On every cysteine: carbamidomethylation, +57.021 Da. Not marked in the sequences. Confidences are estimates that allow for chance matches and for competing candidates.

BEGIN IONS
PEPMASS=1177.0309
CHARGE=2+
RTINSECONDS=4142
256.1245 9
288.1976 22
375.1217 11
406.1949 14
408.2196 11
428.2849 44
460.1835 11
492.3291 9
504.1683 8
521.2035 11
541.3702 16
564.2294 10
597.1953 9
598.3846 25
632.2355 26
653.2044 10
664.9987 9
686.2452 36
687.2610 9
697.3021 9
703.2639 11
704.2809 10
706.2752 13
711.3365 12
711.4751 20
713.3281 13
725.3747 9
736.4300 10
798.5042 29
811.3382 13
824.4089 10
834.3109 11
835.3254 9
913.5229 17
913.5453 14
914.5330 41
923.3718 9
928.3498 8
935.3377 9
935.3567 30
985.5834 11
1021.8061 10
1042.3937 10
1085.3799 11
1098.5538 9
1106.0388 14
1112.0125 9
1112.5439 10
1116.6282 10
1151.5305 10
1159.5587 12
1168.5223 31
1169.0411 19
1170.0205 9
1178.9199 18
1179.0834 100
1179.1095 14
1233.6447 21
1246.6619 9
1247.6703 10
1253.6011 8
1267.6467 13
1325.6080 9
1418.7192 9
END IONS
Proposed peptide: QDMEQAMTSSEMAN(+0.98)SLGLPALK (confidence 98%)
Mods: deamidation on N14; Intensity explained: 32%; Backbone bonds with an ion: 11 of 21; Neutral mass: 2352.047 Da
Annotation: 428.2849 = y4 | 460.1835 = int. MEQA | 504.1683 = b4 | 541.3702 = y5 | 598.3846 = y6 | 632.2355 = b5 | 686.2452 = b6-NH3 | 703.2639 = b6 | 711.4751 = y7 | 798.5042 = y8 | 834.3109 = b7 | 913.5453 = y9 | 935.3567 = b8 | 1168.5223 = precursor-NH3++ | 1418.7192 = y14

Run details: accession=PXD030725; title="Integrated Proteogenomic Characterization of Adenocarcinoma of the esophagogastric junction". The sample was sourced from Homo sapiens. Sample conditions: material: esophagogastric junction tissue. The digestion used trypsin. Instrument | autoflex.